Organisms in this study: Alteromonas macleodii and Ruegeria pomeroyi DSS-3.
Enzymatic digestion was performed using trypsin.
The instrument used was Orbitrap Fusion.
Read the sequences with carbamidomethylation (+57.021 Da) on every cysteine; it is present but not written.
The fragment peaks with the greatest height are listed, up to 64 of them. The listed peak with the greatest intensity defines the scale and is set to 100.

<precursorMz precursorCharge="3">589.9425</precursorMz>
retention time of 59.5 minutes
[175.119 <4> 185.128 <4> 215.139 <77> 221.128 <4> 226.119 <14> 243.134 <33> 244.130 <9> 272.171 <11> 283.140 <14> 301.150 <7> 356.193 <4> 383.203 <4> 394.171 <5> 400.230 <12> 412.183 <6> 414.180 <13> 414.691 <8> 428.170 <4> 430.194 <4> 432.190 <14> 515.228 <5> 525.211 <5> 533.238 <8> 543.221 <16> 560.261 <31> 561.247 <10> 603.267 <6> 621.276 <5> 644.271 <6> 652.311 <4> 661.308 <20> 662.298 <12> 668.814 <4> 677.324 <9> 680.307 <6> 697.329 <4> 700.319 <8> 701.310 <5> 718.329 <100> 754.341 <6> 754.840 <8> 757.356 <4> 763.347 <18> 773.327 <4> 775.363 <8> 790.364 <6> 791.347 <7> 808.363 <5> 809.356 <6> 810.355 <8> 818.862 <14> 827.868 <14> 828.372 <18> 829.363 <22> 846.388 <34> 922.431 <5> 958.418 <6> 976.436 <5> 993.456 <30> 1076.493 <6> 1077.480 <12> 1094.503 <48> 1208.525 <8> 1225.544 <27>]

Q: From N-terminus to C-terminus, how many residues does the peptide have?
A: Its length is 15 residues.

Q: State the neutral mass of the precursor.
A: That works out to 1766.806 Da: (m/z − 1.00728) × 3.

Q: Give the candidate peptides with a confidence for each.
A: IEGDKMTFQGTCQRP
Posterior probability: 99%

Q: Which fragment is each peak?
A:
* 272.171 = y2 +RP
* 400.230 = y3 +Q
* 560.261 = y4 +C
* 661.308 = y5 +T
* 718.329 = y6 +G
* 846.388 = y7 +Q
* 993.456 = y8 +F
* 1094.503 = y9 +T
* 1225.544 = y10 +M
* 677.324 = y11²⁺ +K
* 763.347 = y13²⁺ +GD
* 827.868 = y14²⁺ +E
* 243.134 = b2 +IE
* 775.363 = b7
* 922.431 = b8 +F
* 383.203 = y3-NH3
* 700.319 = y6-H2O
* 828.372 = y7-H2O
* 829.363 = y7-NH3
* 414.691 = y7-H2O²⁺
* 976.436 = y8-NH3
* 1076.493 = y9-H2O
* 1077.480 = y9-NH3
* 1208.525 = y10-NH3
* 668.814 = y11-NH3²⁺
* 754.341 = y13-H2O²⁺
* 754.840 = y13-NH3²⁺
* 818.862 = y14-H2O²⁺
* 757.356 = b7-H2O
* 215.139 = a2
* 244.130 = internal-DK
* 301.150 = internal-GDK
* 430.194 = internal-EGDK
* 432.190 = internal-GDKM

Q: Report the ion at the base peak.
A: m/z 718.329 represents y6, namely the last 6 residues (GTCQRP), charge 1+.

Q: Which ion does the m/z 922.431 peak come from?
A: The peak at m/z 922.431 is the ion b8, which here means the first 8 residues (IEGDKMTF), charge 1+.

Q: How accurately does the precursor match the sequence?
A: The theoretical m/z is 589.9433, which gives an error of -1.3 ppm.